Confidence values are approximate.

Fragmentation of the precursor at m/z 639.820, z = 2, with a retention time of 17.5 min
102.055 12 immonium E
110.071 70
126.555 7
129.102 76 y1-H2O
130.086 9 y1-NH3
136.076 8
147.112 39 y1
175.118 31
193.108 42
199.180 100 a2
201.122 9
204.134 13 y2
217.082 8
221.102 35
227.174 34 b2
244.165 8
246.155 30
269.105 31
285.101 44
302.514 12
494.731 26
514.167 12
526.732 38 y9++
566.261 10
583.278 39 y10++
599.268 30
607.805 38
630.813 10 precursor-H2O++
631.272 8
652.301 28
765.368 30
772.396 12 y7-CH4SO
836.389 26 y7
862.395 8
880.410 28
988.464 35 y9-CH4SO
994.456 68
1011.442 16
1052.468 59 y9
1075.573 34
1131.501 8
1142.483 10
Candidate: LLSEAEM[Oxidation]REGK
Confidence: very high, 99%
Modifications: oxidation on M7 | Intensity explained: 42% | Backbone bonds with an ion: 5 of 10 | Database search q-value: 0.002 | Measured neutral mass: 1277.625 Da | Order not shown by the fragments: S3-E4, A5-E9
Further peaks fit a co-eluting peptide: M[Oxidation]HNDIYNEAR (2+, m/z 639.78): y1 175.118, y2 246.155, b2 285.101, b4 514.167, y5 652.301, y7 880.410, y8 994.456

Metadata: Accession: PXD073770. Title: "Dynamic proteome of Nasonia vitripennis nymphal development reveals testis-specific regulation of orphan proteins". Species of origin: Nasonia vitripennis. Digestion: trypsin. The peptides were measured on Q Exactive HF.